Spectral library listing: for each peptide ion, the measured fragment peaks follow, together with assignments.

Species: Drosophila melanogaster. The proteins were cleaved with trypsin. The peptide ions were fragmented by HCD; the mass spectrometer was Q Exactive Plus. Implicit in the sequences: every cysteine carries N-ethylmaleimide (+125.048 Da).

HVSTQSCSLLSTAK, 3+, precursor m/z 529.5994
110.072 55 imm(H)
120.081 80
128.107 13
129.066 19
129.102 67 y1-H2O
130.087 29 y1-NH3
136.076 74
141.102 12
147.113 34 y1
155.118 15
157.134 33
169.097 16
173.129 22
175.119 38
183.113 17
185.129 19
197.129 15
199.181 35
200.139 100 y2-H2O
201.069 76
201.124 21 y2-NH3
209.140 16 a2
218.150 22 y2
227.102 14
227.175 12
228.134 21
237.135 51 b2
260.197 12
277.140 15 b5++
283.144 20
288.101 17
288.203 30
300.155 14
311.651 19 b6-H2O++
319.198 16 y3
388.219 22 y4-H2O
406.230 67 y4
407.204 21 b4-H2O
425.215 21 b4
442.241 30
487.298 14
496.805 16
519.313 83 y5
520.252 12
553.273 43 b5
558.325 13
615.337 21
621.369 17
622.296 29 b6-H2O
632.398 38 y6
640.305 26 b6
659.374 23
665.374 32
673.399 16
678.884 49
679.386 94
689.357 26
719.430 70 y7
740.419 17
740.920 34
873.469 23
937.384 12 b8-H2O
947.486 27 y8
1034.521 35 y9
Confidence in the match: 99%

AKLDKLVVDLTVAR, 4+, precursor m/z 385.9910
112.087 3 imm(R-NH3)
114.067 4
116.071 3
120.081 3
129.102 74
143.118 5 internal VA-CO
155.118 5
158.093 9 y1-NH3
171.113 4 internal VA
171.149 8 internal VV-CO
173.116 7 y3++
173.129 10 internal TV-CO
175.119 56 y1
183.113 6 b2-NH3
185.165 6 internal LV-CO
186.124 5
187.108 4 internal VD-CO
187.144 6 internal LT-CO
199.144 6 internal VV
200.140 21 b2
201.123 15 internal TV
213.160 5 internal LV
215.103 4 internal VD
215.139 18 internal LT
223.640 5 y4++
229.130 13 y2-NH3
246.156 79 y2
255.080 12
286.176 29
295.213 3 b3-H2O
313.224 4 b3
345.225 100 y3
357.214 3 internal KLD
370.755 9
378.225 3 y7-H2O++
381.488 10 p-H2O++++
384.244 4
420.290 5
441.938 4
444.294 14
446.272 38 y4
452.287 4
470.298 6 internal LDKL
477.804 4
491.800 32 b9++
518.309 4
525.270 3
525.833 4
534.346 5
541.345 5 y5-H2O
548.345 5 b10++
556.347 6 b5
569.365 4
656.373 11 y6-H2O
669.430 7 b6
670.378 3
726.362 7
755.442 4 y7-H2O
768.497 9 b7
783.460 13
867.571 4 b8
883.525 7
982.596 8 b9
996.611 5
Confidence in the match: 98%

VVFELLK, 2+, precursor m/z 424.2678
63.501 3
63.503 16
63.505 3
63.507 6
63.508 5
63.509 3
63.511 1
69.034 2
70.066 2
72.079 1
72.082 100 imm(V)
72.154 3
84.045 1 imm(E-H2O)
84.081 3 imm(K-NH3)
86.097 19 imm(L/I)
97.169 3
97.172 1
110.072 1
115.655 1
120.081 21 imm(F)
129.102 6 y1-H2O
130.086 3 y1-NH3
143.155 2
147.113 8 y1
165.387 1
167.081 1
171.149 80 a2
175.119 2
176.107 5
199.144 23 b2
221.128 10
227.175 2 internal LL
231.113 1
242.186 1 y2-H2O
243.135 1 internal EL
247.144 2 internal VF
249.124 5
257.033 1
260.197 10 y2
261.187 1
277.118 11 internal FE
288.203 1
325.200 3 y5++
373.282 7 y3
376.187 2 internal VFE
390.202 15 internal FEL
401.287 1
416.260 1
475.292 2
488.319 9
489.271 1 internal VFEL
502.323 4 y4
503.286 3 internal FELL
601.404 13
649.392 50 y5
702.452 4
712.435 1
744.729 1
748.461 13 y6
757.088 1
Confidence in the match: 99%

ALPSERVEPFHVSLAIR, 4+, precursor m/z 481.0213
136.076 8
157.134 79 a2
158.092 3 y1-NH3
175.119 12 y1
185.129 24 b2
201.124 5 internal SL
209.140 4 internal HV-CO
229.118 3 internal VE
237.135 3 internal HV
272.160 3 internal SLA
288.203 3 y2
349.677 8
351.182 5
359.241 9 y3
360.513 8
374.697 3
398.204 16
398.245 24 y7++
416.878 3
422.547 5
423.215 3
430.489 4
431.239 3
434.991 42 y15++++
435.242 47 y15++++ isotope
457.740 9
464.220 14
471.738 6
472.324 13 y4
477.743 4
491.741 3
495.268 6
518.627 3
520.307 6 y9++
520.761 8
526.270 38
540.267 51
543.777 3
547.302 25 y14+++
550.631 3
552.287 3
554.306 3
556.280 4
559.356 86 y5
573.649 8
579.653 100 y15+++
589.802 8
624.812 3
633.820 3
639.870 3
658.425 57 y6
680.853 3
698.347 19 internal PSERVE
725.377 3 b13++
725.878 5
748.386 5
755.454 4
795.482 13 y7
820.452 5 y14++
827.498 3
845.415 5
914.473 12
942.372 3
942.468 55
Confidence in the match: 99%

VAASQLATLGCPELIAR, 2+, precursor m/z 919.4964
129.102 9
136.076 5
147.113 7
167.118 6
171.113 13 b2
175.119 10 y1
195.113 12
216.098 11 internal SQ
242.150 12 b3
246.156 15 y2
269.124 5 internal ASQ-H2O
287.135 8 internal ASQ
311.171 5 b4-H2O
329.182 9 b4
354.177 7
358.174 5 internal AASQ
359.240 5 y3
368.193 5
400.219 7 internal ASQL
422.240 5
457.240 9 b5
471.257 10
472.325 5 y4
519.292 6
542.294 7
550.806 10
552.315 9 b6-H2O
553.270 9
570.325 13 b6
588.352 7
599.331 31
615.859 6
616.346 26
641.362 5 b7
647.858 16
648.359 22
664.386 7
664.887 13
696.384 28
696.886 51
698.422 18 y6
713.399 9
724.400 8 b8-H2O
782.458 5
810.451 27
837.483 6 b9-H2O
926.476 16 y7
983.498 100 y8
1004.558 7
1096.583 36 y9
1101.612 6
1133.664 8
1134.661 8
1197.633 74 y10
1250.646 8 y11-H2O
1268.668 70 y11
1294.707 11
1295.714 12
1362.715 11
1363.722 17
1381.753 29 y12
1391.761 8
1392.766 14
1509.815 7 y13
Confidence in the match: 99%